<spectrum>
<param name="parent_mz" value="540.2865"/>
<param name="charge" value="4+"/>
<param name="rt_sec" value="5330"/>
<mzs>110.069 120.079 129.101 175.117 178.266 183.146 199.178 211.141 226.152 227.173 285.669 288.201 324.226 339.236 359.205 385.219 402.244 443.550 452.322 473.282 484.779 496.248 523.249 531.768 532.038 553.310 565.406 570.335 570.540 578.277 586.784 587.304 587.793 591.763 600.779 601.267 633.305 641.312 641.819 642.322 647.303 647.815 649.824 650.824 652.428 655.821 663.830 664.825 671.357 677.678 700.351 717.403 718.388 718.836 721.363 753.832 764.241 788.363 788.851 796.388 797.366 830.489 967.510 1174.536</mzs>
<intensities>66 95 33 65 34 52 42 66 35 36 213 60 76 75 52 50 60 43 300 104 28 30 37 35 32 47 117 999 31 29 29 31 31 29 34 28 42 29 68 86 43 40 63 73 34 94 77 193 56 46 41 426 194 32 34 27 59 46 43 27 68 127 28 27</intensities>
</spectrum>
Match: KPILISAAEEDHIFPANLR with an aluminium ion in place of three protons (+23.958 Da); the site is not settled
Match probability: 90%
Neutral mass: 2157.117 Da
Peak identities: 175.117 (y1+); 288.201 (y2+); 402.244 (y3+); 473.282 (y4+); 570.335 (y5+); 285.669 (y5++); 717.403 (y6+); 359.205 (y6++); 830.489 (y7+); 797.366 (y14++); 226.152 (b2+); 339.236 (b3+); 452.322 (b4+); 565.406 (b5+); 652.428 (b6+); 664.825 (b12++); 443.550 (b12+++); 721.363 (b13++); 385.219 (y3-NH3+); 553.310 (y5-NH3+); 788.363 (y14-H2O++); 788.851 (y14-NH3++); 1174.536 (b11-NH3+); 655.821 (b12-H2O++); 199.178 (internal IL-CO); 211.141 (internal PI); 227.173 (internal IL); 324.226 (internal PIL); 110.069 (immonium H); 120.079 (immonium F)

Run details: The sample: organism: Saccharomyces cerevisiae. Digestion: trypsin. Tandem mass spectra were obtained by HCD.